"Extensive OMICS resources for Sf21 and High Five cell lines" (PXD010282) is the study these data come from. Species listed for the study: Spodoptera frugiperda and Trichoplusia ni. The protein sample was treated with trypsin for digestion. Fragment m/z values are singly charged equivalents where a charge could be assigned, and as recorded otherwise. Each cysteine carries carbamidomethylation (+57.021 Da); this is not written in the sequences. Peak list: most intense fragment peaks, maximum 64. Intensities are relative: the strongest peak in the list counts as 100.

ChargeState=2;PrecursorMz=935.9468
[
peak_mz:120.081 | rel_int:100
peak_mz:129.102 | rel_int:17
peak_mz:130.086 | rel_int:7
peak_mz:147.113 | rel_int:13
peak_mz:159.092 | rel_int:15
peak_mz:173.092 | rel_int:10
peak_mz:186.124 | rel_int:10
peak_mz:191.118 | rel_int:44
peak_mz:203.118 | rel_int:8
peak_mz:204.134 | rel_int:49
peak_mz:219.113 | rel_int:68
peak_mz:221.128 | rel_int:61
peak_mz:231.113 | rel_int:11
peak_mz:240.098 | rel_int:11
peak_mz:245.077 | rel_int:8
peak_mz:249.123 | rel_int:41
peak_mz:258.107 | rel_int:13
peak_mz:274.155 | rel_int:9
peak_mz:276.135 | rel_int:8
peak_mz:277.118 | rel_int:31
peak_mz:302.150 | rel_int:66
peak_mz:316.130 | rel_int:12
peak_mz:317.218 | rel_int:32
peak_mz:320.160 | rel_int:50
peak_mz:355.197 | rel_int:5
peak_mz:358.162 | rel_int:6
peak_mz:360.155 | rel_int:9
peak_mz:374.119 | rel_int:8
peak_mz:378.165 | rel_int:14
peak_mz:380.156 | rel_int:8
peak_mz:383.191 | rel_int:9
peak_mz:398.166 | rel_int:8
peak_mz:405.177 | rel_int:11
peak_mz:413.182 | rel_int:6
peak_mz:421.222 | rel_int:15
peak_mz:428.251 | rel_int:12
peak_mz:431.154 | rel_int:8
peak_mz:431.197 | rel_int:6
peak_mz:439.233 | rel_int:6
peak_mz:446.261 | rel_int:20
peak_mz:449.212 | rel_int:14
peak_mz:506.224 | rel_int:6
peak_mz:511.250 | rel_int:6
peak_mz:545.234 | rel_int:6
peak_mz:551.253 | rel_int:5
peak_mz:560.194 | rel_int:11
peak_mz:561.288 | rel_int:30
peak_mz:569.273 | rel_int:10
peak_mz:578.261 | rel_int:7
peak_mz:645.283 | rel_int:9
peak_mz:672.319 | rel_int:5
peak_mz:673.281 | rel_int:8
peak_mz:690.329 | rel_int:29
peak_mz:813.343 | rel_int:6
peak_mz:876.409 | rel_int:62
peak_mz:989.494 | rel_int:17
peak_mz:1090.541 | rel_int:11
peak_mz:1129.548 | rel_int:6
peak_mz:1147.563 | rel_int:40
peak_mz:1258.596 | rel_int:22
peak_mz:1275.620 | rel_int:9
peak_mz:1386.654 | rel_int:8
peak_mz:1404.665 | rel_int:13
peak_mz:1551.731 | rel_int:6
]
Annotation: 147.113: y1 +K, 204.134: y2 +G, 317.218: y3 +L, 446.261: y4 +E, 561.288: y5 +D, 690.329: y6 +E, 876.409: y7 +W, 989.494: y8 +I, 1090.541: y9 +T, 1147.563: y10 +G, 1275.620: y11 +Q, 1404.665: y12 +E, 1551.731: y13 +F, 219.113: b2 +FA, 320.160: b3 +T, 129.102: y1-H2O, 130.086: y1-NH3, 186.124: y2-H2O, 428.251: y4-H2O, 672.319: y6-H2O, 1129.548: y10-H2O, 1258.596: y11-NH3, 1386.654: y12-H2O, 302.150: b3-H2O, 578.261: b5-H2O, 191.118: a2, 173.092: AT internal, 221.128: TF-CO internal, 231.113: TF-H2O internal, 240.098: EQ-H2O internal, 245.077: ED internal, 249.123: TF internal, 258.107: EQ internal, 277.118: FE internal, 316.130: WE internal, 358.162: DEL internal, 360.155: TFE-H2O internal, 374.119: EDE internal, 378.165: TFE internal, 405.177: FEQ internal, 431.154: WED internal, 506.224: TFEQ internal, 120.081: imm F, 159.092: imm W
Top hit: FATFEQGTIWEDELGK (very high, 99%)
Modifications: none; Elemental formula: C86H123N19O28; Precursor error: +0.3 ppm; Intensity explained: 86%